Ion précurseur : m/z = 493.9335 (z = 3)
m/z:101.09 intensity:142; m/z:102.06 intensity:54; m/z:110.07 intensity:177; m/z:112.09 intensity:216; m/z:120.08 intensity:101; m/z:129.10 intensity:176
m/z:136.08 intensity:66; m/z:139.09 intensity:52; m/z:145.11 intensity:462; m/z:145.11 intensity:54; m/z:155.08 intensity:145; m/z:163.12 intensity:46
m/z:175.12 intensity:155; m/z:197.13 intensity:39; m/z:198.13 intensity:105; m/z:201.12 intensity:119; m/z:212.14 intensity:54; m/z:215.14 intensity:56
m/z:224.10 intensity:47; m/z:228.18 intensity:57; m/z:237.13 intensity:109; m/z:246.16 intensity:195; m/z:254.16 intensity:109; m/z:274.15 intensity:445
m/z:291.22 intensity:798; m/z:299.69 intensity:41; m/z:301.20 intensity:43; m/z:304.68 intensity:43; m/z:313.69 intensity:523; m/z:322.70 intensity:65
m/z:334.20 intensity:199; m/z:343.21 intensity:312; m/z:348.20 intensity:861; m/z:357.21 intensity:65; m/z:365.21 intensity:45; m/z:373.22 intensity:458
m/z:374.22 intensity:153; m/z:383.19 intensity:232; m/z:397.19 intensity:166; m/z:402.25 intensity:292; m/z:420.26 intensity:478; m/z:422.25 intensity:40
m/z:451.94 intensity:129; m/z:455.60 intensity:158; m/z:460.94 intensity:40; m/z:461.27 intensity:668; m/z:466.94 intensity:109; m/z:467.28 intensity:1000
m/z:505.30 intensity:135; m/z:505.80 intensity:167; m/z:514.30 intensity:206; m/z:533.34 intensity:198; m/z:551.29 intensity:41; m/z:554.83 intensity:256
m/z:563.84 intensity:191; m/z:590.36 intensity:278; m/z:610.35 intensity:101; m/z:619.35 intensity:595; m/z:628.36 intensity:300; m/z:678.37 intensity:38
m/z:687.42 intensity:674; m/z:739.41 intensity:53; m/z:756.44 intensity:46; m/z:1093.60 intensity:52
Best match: [+144.1021]-EVPRS[+79.9663]PGIEK[+144.1021] [0.99]
Modifications: an iTRAQ 4-plex tag on the N-terminus, phosphorylation on S5 and an iTRAQ 4-plex tag on K10
Monoisotopic mass: 1478.7738 Da
Precursor mass error: +3.3 ppm
Bonds covered: 8 of 9
Protein: Protein PRRC2B (Prrc2b, Q7TPM1)
Taxon: Mus musculus
Order not fixed by the main ion series: P3-R4
What each peak is: immonium E = 102.06, immonium R-NH3 = 112.09, intact tag = 145.11, int(PG) = 155.08, int(VP) = 197.13, a1 = 246.16, int(PR) = 254.16, b1 = 274.15, y1 = 291.22, b4-H2O++ = 304.68, b4++ = 313.69, b5-H3PO4++ = 348.20, b2 = 373.22, b5++ = 397.19, y2-H2O = 402.25, y2 = 420.26, prec-H3PO4+++ = 461.27, y8-H3PO4++ = 505.30, y8-H3PO4++ isotope = 505.80, y3 = 533.34, y9-H3PO4++ = 554.83, y4 = 590.36, y5 = 687.42, y6-H3PO4 = 756.44

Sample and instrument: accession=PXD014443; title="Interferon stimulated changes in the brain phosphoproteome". Sample origin: Mus musculus. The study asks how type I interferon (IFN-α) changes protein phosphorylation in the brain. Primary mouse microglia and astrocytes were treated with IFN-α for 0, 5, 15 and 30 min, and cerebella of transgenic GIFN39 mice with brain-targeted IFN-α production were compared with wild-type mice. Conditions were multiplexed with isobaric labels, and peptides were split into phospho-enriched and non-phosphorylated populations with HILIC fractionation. Protease for the digest: trypsin. Run on Q Exactive.